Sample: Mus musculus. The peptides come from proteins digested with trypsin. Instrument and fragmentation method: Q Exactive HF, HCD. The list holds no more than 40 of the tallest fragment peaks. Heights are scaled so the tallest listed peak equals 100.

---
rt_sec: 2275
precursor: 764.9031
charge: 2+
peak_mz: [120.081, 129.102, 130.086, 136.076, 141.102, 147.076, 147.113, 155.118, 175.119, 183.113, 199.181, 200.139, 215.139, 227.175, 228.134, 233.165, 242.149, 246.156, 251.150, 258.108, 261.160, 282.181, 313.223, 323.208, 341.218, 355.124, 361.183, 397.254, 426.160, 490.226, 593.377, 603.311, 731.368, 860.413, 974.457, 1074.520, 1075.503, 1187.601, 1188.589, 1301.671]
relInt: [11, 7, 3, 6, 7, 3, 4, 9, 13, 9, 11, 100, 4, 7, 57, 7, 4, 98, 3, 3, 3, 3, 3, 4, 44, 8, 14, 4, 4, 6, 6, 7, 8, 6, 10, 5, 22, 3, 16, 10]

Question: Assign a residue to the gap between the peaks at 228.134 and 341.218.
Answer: They sit 113.084 apart, and that matches leucine or isoleucine (L/I) (residue mass 113.084).

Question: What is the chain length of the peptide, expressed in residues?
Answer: Peptide length = 13 residues.

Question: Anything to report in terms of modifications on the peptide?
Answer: Yes, namely deamidation on N11.

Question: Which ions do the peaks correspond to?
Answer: a2 at 200.139 | y2 at 246.156 | b2 at 228.134 | b3 at 341.218 | y9 at 1075.503 | y10 at 1188.589 | y3 at 361.183 | y1 at 175.119 | internal IL-CO at 199.181 | y8 at 974.457 | y11 at 1301.671 | y6 at 731.368 | internal IL at 227.175 | y5 at 603.311 | y4 at 490.226 | y7 at 860.413 | internal QL at 242.149 | b3-H2O at 323.208 | internal LT at 215.139 | internal EQ at 258.108 | a3 at 313.223

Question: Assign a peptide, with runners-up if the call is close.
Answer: NILLTNEQLEN(deam)AR (99%)

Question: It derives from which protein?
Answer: Sideroflexin-1 (Sfxn1, Q99JR1), residues 36 to 48.

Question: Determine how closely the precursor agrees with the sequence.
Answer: The mass error is +1.5 ppm, as the calculated m/z is 764.9019.

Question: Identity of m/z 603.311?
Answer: m/z 603.311 corresponds to y5, i.e. the last 5 residues (LENAR), charge 1+.